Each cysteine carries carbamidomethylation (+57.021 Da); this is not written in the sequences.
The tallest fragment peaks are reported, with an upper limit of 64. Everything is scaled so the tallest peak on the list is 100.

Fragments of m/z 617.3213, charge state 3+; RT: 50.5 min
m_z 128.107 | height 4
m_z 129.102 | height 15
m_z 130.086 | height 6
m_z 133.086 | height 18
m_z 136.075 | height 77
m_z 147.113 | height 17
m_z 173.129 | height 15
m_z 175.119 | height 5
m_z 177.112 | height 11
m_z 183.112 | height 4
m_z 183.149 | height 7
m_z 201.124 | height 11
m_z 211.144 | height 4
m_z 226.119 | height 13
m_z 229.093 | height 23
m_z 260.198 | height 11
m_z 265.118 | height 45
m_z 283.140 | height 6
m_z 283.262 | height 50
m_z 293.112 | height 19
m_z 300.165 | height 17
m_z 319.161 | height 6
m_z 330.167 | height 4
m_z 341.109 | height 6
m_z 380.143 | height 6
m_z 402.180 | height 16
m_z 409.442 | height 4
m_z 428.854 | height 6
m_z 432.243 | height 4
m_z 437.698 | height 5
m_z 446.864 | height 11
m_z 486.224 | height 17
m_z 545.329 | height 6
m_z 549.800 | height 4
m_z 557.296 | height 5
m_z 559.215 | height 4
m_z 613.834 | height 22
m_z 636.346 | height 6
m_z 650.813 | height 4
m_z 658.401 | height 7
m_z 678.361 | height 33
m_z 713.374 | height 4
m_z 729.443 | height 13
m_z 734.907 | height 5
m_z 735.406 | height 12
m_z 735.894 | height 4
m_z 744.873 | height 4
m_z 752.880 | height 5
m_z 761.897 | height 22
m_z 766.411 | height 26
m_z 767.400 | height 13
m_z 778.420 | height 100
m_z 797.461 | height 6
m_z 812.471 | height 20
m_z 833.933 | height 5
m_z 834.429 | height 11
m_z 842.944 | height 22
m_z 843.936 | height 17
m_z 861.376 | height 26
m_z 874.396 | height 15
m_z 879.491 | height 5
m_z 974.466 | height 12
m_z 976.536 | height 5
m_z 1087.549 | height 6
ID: GGNVPQLDAPISQFSGLK plus a sodium ion in place of a proton (+21.982 Da), site not determined
Confidence: about even, 40%
Runners-up: none of these (about even, 60%)
Explained peaks:
y1-H2O	129.10
y1-NH3	130.09
y1	147.11
b3	229.09
y2	260.20
y13 2+	713.37
y14-H2O 2+	752.88
y14 2+	761.90
y7	766.41
b9	874.40
y8	879.49
y9	976.54

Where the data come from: Sample from Mus musculus. Experimental condition: medium: heavy lysine (13C6-lysine) diet. The digest was prepared with trypsin. Precursors were fragmented using HCD; instrument: Q Exactive.